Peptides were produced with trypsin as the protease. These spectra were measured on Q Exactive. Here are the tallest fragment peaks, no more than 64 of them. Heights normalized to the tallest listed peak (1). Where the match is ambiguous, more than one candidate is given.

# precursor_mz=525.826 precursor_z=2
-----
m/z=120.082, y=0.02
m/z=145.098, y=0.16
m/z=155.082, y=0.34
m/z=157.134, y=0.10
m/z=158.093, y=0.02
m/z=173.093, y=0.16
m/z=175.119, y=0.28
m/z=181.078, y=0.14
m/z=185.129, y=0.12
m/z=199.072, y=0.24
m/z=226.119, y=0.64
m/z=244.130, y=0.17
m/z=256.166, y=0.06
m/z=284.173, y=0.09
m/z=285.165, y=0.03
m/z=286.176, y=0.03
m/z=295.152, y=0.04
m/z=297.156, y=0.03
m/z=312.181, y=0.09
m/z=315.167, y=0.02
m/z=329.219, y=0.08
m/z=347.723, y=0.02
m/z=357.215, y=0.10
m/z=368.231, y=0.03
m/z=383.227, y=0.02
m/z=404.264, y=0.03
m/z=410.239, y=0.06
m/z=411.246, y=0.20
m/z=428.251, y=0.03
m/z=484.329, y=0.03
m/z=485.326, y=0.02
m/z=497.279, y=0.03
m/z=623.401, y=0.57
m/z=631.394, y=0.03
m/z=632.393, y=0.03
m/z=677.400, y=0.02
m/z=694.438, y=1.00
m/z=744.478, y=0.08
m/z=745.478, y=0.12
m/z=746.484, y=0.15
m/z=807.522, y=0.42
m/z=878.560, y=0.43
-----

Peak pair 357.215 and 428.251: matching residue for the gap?
Here the gap is 71.036, a match for alanine (A) with its residue mass of 71.037.

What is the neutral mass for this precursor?
(m/z − 1.00728) × 2 = 1049.637 Da.

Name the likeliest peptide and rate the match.
ATALAVLVHR
Match confidence: near certain

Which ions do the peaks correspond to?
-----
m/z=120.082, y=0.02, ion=n/a
m/z=145.098, y=0.16, ion=a2+
m/z=155.082, y=0.34, ion=b2-H2O+
m/z=157.134, y=0.10, ion=internal-AL-CO
m/z=158.093, y=0.02, ion=y1-NH3+
m/z=173.093, y=0.16, ion=b2+
m/z=175.119, y=0.28, ion=y1+
m/z=181.078, y=0.14, ion=n/a
m/z=185.129, y=0.12, ion=internal-AL
m/z=199.072, y=0.24, ion=n/a
m/z=226.119, y=0.64, ion=b3-H2O+
m/z=244.130, y=0.17, ion=b3+
m/z=256.166, y=0.06, ion=internal-ALA
m/z=284.173, y=0.09, ion=n/a
m/z=285.165, y=0.03, ion=n/a
m/z=286.176, y=0.03, ion=internal-TAL
m/z=295.152, y=0.04, ion=y2-NH3+
m/z=297.156, y=0.03, ion=n/a
m/z=312.181, y=0.09, ion=y2+
m/z=315.167, y=0.02, ion=n/a
m/z=329.219, y=0.08, ion=a4+
m/z=347.723, y=0.02, ion=y6++
m/z=357.215, y=0.10, ion=b4+
m/z=368.231, y=0.03, ion=n/a
m/z=383.227, y=0.02, ion=n/a
m/z=404.264, y=0.03, ion=y7++
m/z=410.239, y=0.06, ion=b5-H2O+
m/z=411.246, y=0.20, ion=y3+
m/z=428.251, y=0.03, ion=b5+
m/z=484.329, y=0.03, ion=n/a
m/z=485.326, y=0.02, ion=n/a
m/z=497.279, y=0.03, ion=n/a
m/z=623.401, y=0.57, ion=y5+
m/z=631.394, y=0.03, ion=n/a
m/z=632.393, y=0.03, ion=n/a
m/z=677.400, y=0.02, ion=n/a
m/z=694.438, y=1.00, ion=y6+
m/z=744.478, y=0.08, ion=n/a
m/z=745.478, y=0.12, ion=n/a
m/z=746.484, y=0.15, ion=n/a
m/z=807.522, y=0.42, ion=y7+
m/z=878.560, y=0.43, ion=y8+
-----

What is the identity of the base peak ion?
The m/z 694.438 peak is y6+, meaning the last 6 residues (AVLVHR), charge 1+.

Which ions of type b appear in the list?
b2, b3, b4 and b5.